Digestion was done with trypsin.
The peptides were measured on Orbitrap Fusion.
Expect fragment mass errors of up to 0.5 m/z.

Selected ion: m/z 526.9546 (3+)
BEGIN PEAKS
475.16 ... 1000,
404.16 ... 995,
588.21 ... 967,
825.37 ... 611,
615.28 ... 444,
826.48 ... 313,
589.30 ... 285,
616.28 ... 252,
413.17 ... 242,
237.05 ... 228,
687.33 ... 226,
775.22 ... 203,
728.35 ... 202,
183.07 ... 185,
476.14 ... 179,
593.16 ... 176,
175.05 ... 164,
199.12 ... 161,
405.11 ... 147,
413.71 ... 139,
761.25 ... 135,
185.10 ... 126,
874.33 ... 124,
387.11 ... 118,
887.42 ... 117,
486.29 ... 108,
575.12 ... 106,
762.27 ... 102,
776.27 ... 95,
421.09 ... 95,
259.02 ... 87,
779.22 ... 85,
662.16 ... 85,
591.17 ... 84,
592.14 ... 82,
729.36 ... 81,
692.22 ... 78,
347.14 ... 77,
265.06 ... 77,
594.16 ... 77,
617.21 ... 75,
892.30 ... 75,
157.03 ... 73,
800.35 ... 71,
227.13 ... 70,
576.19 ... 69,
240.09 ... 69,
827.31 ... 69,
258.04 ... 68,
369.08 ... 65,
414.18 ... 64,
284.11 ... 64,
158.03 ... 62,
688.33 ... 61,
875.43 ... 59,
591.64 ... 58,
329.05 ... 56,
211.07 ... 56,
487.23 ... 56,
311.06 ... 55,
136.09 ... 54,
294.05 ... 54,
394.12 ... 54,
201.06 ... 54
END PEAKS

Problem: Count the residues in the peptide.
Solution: Length: 15 residues.

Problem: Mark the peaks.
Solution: {"y1": 175.05, "y3": 347.14, "y4": 404.16, "y5": 475.16, "y7": 687.33, "y8": 800.35, "y9": 887.42, "b2": 265.06, "b3": 394.12, "b5": 593.16, "b6": 692.22, "b7": 779.22, "b8": 892.30, "y1-H2O": 157.03, "y2-H2O": 258.04, "y2-NH3": 259.02, "y3-H2O": 329.05, "y4-NH3": 387.11, "b5-H2O": 575.12, "b7-H2O": 761.25, "b8-H2O": 874.33, "a2": 237.05, "y6 or b11(2+)": 588.21, "immonium Y": 136.09, "y4 iso1": 405.11, "y5 iso1": 476.14, "b5 iso1": 594.16, "y7 iso1": 688.33, "b8-H2O iso1": 875.43}

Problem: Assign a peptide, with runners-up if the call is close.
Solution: TYEQAVSLVLAGATR
Certainty: 0.99

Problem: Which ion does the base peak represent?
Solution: The signal at m/z 475.16 is annotated y5: the last 5 residues (AGATR), charge 1+.

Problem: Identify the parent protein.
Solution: Deoxyribose-phosphate aldolase (deoC, Q10VZ6), residues 192 to 206.

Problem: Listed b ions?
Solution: b2, b3, b5, b6, b7 and b8.